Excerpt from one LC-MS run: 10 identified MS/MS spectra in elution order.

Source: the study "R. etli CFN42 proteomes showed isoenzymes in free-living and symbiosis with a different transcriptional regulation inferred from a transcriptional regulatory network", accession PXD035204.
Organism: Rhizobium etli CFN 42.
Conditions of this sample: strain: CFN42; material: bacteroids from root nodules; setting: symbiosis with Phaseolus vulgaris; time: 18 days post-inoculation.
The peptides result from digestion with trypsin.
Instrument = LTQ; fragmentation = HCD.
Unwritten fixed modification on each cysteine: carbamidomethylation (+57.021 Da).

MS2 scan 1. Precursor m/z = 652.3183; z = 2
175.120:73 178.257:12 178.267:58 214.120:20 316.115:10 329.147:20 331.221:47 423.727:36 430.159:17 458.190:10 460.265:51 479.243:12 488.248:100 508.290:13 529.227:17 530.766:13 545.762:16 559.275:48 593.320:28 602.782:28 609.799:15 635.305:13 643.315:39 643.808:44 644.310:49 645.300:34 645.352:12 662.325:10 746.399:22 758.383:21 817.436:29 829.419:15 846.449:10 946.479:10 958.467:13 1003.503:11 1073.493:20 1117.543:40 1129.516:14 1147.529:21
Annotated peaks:
175.120,y1
331.221,y2
460.265,y3
662.325,y5
846.449,y7
423.727,y7 2+
488.248,y8 2+
545.762,y9 2+
602.782,y10 2+
214.120,b2
329.147,b3
458.190,b4
529.227,b5
1129.516,b10
644.310,y5-H2O
645.300,y5-NH3
758.383,y6-NH3
829.419,y7-NH3
958.467,y8-NH3
479.243,y8-H2O 2+
1073.493,y9-NH3
643.315,prec-H2O 2+
643.808,prec-NH3 2+
316.115,int. DEA
430.159,int. NDEA
Suggested sequence: VNDEAISDERR
Conf.: very strong, 99%
Formula: C51H86N18O22; Monoisotopic mass: 1302.6164 Da; Error: +4.3 ppm; From protein: Tyrosine--tRNA ligase (tyrS, Q2K7Z8); Location: 379-389; Protein's organism: Rhizobium etli; Residues whose order the peaks leave open: S7-D8

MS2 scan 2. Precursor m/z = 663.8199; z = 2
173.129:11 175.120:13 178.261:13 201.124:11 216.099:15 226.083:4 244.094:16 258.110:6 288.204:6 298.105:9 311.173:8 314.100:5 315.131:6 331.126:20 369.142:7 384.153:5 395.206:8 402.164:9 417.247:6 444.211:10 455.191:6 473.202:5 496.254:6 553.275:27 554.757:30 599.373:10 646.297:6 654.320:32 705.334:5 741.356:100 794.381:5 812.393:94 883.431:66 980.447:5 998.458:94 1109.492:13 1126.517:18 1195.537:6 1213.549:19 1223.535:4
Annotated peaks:
175.120,y1
395.206,y3
496.254,y4
553.275,y5
654.320,y6
741.356,y7
812.393,y8
883.431,y9
998.458,y10
1126.517,y11
1213.549,y12
201.124,b2
444.211,b4
794.381,y8-H2O
980.447,y10-H2O
1109.492,y11-NH3
554.757,y11-H2O 2+
1195.537,y12-H2O
311.173,b3-H2O
173.129,a2
216.099,int. SQ
244.094,int. QD
258.110,int. DAA
315.131,int. QDA
331.126,int. SQD
402.164,int. SQDA
Suggested sequence: LSQDAASTGTGYR
Conf.: very strong, 99%
Formula: C54H87N17O22; Monoisotopic mass: 1325.6212 Da; Error: +3.1 ppm; From protein: DNA polymerase III subunit gamma/tau (dnaX, Q2KDY5); Location: 7-19; Protein's organism: Rhizobium etli; Residues whose order the peaks leave open: G11-Y12

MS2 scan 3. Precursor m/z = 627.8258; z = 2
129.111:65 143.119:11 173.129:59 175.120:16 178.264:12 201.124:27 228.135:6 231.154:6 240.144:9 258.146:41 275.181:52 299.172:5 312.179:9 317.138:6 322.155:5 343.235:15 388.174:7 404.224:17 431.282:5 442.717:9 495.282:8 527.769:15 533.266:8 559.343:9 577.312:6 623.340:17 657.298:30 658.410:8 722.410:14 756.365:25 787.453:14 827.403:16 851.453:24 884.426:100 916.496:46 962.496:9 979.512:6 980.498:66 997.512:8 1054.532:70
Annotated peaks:
175.120,y1
312.179,y2
657.298,y5
756.365,y6
827.403,y7
884.426,y8
442.717,y8 2+
997.512,y9
1054.532,y10
527.769,y10 2+
201.124,b2
258.146,b3
173.129,a2
228.135,int. GIG
299.172,int. GIGA
Suggested sequence: TVGIGAVSEEHR
Conf.: very strong, 99%
Formula: C52H87N17O19; Monoisotopic mass: 1253.6364 Da; Error: +0.5 ppm; From protein: Probable aminopeptidase P protein (RHE_CH02827, Q2K6E1); Location: 443-454; Protein's organism: Rhizobium etli; Residues whose order the peaks leave open: T1-V2, S8-E10

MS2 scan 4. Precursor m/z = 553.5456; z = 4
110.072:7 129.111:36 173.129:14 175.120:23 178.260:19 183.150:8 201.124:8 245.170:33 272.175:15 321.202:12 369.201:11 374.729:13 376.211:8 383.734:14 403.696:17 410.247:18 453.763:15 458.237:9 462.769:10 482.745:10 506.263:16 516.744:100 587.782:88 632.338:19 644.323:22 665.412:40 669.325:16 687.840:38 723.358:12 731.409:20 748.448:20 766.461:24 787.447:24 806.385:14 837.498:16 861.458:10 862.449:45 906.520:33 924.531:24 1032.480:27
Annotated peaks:
175.120,y1
369.201,y3
506.263,y4
669.325,y5
806.385,y6
403.696,y6 2+
1032.480,y8
516.744,y8 2+
587.782,y10 2+
644.323,y11 2+
687.840,y12 2+
723.358,y13 2+
665.412,b6
766.461,b7
383.734,b7 2+
837.498,b8
924.531,b9
462.769,b9 2+
748.448,b7-H2O
374.729,b7-H2O 2+
410.247,b8-H2O 2+
906.520,b9-H2O
453.763,b9-H2O 2+
173.129,int. SL-CO
201.124,int. SL
110.072,imm. H
Suggested sequence: NLRPALTASLAAPEHYHGHR
Conf.: very strong, 99%
Formula: C97H151N33O27; Monoisotopic mass: 2210.1457 Da; Error: +3.4 ppm; From protein: UPF0758 protein RHE_CH01848 (RHE_CH01848, Q2K946); Location: 40-59; Protein's organism: Rhizobium etli; Residues whose order the peaks leave open: N1-L6, P13-E14, G18-H19

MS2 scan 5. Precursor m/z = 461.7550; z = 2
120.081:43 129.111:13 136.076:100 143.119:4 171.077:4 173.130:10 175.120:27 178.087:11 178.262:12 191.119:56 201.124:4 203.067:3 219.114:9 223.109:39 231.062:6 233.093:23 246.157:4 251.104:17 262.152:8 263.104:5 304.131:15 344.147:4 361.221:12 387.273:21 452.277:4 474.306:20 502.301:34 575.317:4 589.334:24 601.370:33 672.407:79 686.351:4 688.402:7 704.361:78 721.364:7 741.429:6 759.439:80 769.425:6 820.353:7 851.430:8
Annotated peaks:
175.120,y1
387.273,y3
502.301,y4
601.370,y5
672.407,y6
759.439,y7
251.104,b2
741.429,y7-H2O
233.093,b2-H2O
304.131,b3-H2O
223.109,a2
136.076,imm. Y
Suggested sequence: YSAVDLVR
Conf.: very strong, 99%
Formula: C41H67N11O13; Monoisotopic mass: 921.4920 Da; Error: +3.8 ppm; From protein: Alanine--tRNA ligase (alaS, Q2K7T4); Location: 836-843; Protein's organism: Rhizobium etli; Residues whose order the peaks leave open: L6-V7

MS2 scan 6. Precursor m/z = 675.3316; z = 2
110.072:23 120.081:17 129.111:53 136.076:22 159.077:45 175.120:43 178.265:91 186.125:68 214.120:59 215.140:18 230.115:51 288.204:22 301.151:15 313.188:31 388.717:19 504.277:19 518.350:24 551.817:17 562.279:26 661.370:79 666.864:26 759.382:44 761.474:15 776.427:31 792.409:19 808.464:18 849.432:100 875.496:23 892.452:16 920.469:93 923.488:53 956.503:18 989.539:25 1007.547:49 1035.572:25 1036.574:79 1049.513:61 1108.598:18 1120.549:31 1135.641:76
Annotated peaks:
175.120,y1
288.204,y2
661.370,y5
792.409,y6
849.432,y7
920.469,y8
1049.513,y9
1120.549,y10
159.077,b2
230.115,b3
301.151,b4
120.081,imm. F
Suggested sequence: TGAAEAGMPFEIR
Conf.: very strong, 99%
Formula: C58H92N16O19S; Monoisotopic mass: 1348.6445 Da; Error: +3.0 ppm; From protein: Probable transcriptional regulator protein, LacI family (RHE_CH00074, Q2KE36); Location: 90-102; Protein's organism: Rhizobium etli; Residues whose order the peaks leave open: T1-G2, P9-E11

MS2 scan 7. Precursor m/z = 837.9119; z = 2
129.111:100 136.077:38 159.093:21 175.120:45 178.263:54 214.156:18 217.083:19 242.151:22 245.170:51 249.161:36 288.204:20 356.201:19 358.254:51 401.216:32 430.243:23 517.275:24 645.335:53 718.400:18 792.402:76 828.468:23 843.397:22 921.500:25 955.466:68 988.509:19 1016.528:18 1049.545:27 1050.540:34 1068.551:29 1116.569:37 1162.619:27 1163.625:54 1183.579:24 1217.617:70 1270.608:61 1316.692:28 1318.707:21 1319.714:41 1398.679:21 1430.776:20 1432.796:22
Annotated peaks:
175.120,y1
430.243,y4
517.275,y5
645.335,y7
792.402,y8
955.466,y9
1068.551,y10
1183.579,y11
1270.608,y12
1398.679,y13
1050.540,y10-H2O
249.161,a2
136.077,imm. Y
Suggested sequence: YLQSDLYFGASPSAR
Conf.: very strong, 99%
Formula: C76H111N19O24; Monoisotopic mass: 1673.8049 Da; Error: +2.6 ppm; From protein: Permease protein (RHE_CH01489, Q2KA44); Location: 350-364; Protein's organism: Rhizobium etli; Residues whose order the peaks leave open: Y1-L2, G9-A10, P12-A14

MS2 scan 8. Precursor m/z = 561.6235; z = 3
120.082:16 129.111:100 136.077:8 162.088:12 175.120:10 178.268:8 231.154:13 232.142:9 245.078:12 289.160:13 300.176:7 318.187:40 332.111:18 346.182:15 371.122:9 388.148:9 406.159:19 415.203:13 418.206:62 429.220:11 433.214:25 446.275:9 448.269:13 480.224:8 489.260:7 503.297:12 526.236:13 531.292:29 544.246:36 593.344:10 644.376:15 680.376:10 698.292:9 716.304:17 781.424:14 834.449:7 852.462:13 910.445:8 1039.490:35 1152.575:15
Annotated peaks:
175.120,y1
232.142,y2
418.206,y4
531.292,y5
644.376,y6
480.224,b4
910.445,b8
1039.490,b9
1152.575,b10
120.082,imm. F
Suggested sequence: DQVHPVSFELLGEGR
Conf.: very strong, 99%
Formula: C74H115N21O24; Monoisotopic mass: 1681.8424 Da; Error: +3.7 ppm; From protein: Electron transfer flavoprotein alpha subunit protein (RHE_PD00225, Q8KIN9); Location: 41-55; Protein's organism: Rhizobium etli; Residues whose order the peaks leave open: D1-H4, P5-F8, G12-E13
Looks chimeric with: HFAGSDTLATSFALSR/3 at m/z 560.95, with y4 446.275, y5 593.344, y6 680.376, b7 716.304, y7 781.424, y8 852.462

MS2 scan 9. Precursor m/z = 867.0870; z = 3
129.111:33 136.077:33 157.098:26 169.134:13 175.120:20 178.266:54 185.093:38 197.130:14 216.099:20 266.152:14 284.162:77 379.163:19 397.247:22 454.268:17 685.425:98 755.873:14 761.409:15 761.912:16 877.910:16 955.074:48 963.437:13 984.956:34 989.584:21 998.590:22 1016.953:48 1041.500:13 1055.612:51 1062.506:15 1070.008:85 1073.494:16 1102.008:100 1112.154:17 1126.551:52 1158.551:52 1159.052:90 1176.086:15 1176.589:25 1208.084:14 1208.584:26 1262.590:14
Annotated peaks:
175.120,y1
755.873,y13 2+
877.910,y15 2+
1016.953,y17 2+
1073.494,y18 2+
1102.008,y19 2+
1158.551,y20 2+
1208.084,y21 2+
185.093,b2
284.162,b3
397.247,b4
454.268,b5
984.956,y17-CH4SO 2+
1041.500,y18-CH4SO 2+
1070.008,y19-CH4SO 2+
1126.551,y20-CH4SO 2+
1176.086,y21-CH4SO 2+
266.152,b3-H2O
157.098,a2
136.077,imm. Y
1159.052,y20 2+ isotope
1176.589,y21-CH4SO 2+ isotope
1208.584,y21 2+ isotope
Suggested sequence: SPVLGIYDEDVDRESAFEM[Oxidation]LAAR
Conf.: strong, 90%
Formula: C112H175N29O40S; Monoisotopic mass: 2598.2272 Da; Error: +4.6 ppm; From protein: ATP-binding protein (RHE_CH01181, Q2KB00); Location: 410-432; Protein's organism: Rhizobium etli; Residues whose order the peaks leave open: S1-P2, Y7-D8, E9-D10, V11-A22

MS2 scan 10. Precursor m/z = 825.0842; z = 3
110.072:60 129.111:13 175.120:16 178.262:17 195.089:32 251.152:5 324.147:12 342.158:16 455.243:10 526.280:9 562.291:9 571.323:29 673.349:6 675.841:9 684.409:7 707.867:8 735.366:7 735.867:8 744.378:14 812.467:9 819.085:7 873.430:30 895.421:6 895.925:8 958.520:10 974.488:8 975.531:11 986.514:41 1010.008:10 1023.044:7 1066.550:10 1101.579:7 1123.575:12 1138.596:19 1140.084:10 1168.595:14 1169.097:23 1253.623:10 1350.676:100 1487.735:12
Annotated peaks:
175.120,y1
571.323,y5
684.409,y6
812.467,y7
975.531,y8
1138.596,y9
1253.623,y10
1350.676,y11
675.841,y11 2+
1487.735,y12
974.488,y16 2+
1010.008,y17 2+
1066.550,y18 2+
1140.084,y19 2+
1168.595,y20 2+
195.089,b2
342.158,b3
455.243,b4
526.280,b5
673.349,b6
873.430,b8
986.514,b9
1123.575,b10
562.291,b10 2+
895.421,b15 2+
735.366,y12-H2O 2+
324.147,b3-H2O
958.520,a9
819.085,prec-H2O 3+
251.152,int. IH
110.072,imm. H
735.867,y12-H2O 2+ isotope
895.925,b15 2+ isotope
1169.097,y20 2+ isotope
Suggested sequence: HGFLAFAEIHPDYYQIPLADR
Conf.: very strong, 99%
Formula: C117H165N29O31; Monoisotopic mass: 2472.2226 Da; Error: +3.3 ppm; From protein: Ribonuclease E (rne, Q2K9P2); Location: 66-86; Protein's organism: Rhizobium etli; Residues whose order the peaks leave open: A7-E8, P17-D20